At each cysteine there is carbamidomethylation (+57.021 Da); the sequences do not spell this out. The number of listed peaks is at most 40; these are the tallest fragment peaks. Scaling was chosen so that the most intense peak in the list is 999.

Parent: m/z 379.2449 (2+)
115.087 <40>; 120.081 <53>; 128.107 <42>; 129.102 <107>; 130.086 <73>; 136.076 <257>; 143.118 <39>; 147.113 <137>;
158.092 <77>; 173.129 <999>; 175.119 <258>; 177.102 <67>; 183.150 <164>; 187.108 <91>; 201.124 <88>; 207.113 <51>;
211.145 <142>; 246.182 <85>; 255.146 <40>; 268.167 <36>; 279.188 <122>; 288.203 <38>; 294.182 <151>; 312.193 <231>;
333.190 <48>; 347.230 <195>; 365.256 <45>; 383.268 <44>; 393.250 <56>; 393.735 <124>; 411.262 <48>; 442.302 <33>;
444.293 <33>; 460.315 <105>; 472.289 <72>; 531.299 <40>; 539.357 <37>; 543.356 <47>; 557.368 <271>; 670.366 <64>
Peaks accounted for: {"147.113": "y1", "246.182": "y2", "347.230": "y3", "460.315": "y4", "557.368": "y5", "279.188": "y5²⁺", "201.124": "b2", "411.262": "b4", "129.102": "y1-H2O", "130.086": "y1-NH3", "442.302": "y4-H2O", "539.357": "y5-H2O", "393.250": "b4-H2O", "173.129": "a2", "383.268": "a4", "183.150": "internal LP-CO", "211.145": "internal LP", "294.182": "internal PLT-H2O", "312.193": "internal PLT"}
Candidate: SLPLTVK, probability 0.99
Elemental formula: C35H64N8O10; Theoretical neutral mass: 756.4745 Da; Matched intensity: 66%; Backbone bonds with an ion: 5 of 6; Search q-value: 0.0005; Protein match: Uncharacterized protein (Rv0311, O07238); Position in protein: 403-409; Organism: Mycobacterium tuberculosis; Measured neutral mass: 756.475 Da

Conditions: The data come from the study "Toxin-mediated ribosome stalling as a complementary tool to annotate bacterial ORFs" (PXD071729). The sample was prepared from Mycobacterium tuberculosis H37Rv. The proteins underwent trypsin digestion. Instrument of acquisition: Orbitrap Eclipse.